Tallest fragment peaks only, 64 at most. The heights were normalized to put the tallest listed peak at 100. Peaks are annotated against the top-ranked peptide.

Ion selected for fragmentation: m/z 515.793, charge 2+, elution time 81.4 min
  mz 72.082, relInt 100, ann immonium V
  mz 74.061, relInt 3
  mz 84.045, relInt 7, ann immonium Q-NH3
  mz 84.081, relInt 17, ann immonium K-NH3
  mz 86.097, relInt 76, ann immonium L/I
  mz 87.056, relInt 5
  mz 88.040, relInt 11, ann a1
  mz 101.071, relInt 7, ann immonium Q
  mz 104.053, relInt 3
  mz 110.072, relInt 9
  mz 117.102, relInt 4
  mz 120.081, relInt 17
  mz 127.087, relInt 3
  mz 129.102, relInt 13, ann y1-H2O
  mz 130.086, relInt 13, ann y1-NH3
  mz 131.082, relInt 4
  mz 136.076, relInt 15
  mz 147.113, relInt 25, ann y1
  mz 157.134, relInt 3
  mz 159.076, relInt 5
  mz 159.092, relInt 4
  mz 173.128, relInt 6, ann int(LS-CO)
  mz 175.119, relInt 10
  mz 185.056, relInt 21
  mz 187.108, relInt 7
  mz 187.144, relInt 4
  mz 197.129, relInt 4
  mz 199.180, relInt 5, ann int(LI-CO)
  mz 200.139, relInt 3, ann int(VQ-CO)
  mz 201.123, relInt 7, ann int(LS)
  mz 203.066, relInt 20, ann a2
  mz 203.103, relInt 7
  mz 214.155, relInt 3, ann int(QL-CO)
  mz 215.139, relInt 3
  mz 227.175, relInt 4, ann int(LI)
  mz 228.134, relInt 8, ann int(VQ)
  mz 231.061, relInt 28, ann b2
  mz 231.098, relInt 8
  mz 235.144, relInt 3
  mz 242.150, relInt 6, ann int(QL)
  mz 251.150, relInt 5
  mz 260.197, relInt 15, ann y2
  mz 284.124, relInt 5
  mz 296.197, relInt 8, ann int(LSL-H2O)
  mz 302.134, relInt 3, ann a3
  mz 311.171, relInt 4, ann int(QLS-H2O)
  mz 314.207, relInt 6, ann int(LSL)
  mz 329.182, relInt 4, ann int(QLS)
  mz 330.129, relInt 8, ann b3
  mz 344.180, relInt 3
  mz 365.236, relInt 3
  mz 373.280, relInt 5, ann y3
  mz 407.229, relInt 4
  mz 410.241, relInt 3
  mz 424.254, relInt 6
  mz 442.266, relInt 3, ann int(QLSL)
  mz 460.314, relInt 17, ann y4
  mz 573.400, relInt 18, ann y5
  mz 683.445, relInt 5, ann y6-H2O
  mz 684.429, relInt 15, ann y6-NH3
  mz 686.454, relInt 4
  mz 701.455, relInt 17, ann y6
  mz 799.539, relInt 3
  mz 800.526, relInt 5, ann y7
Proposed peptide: DDVQLSLIK, probability 0.99
Molecular formula: C45H79N11O16
Bond coverage: 7 of 8
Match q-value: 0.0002
Organism: Dicentrarchus labrax
Neutral mass: 1029.571 Da

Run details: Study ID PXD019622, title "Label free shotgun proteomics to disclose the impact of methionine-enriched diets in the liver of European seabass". In terms of species, the sample is from Dicentrarchus labrax. The sample: material: liver; time: 85 days of feeding. Digestion enzyme: trypsin. Instrument of acquisition: Q Exactive.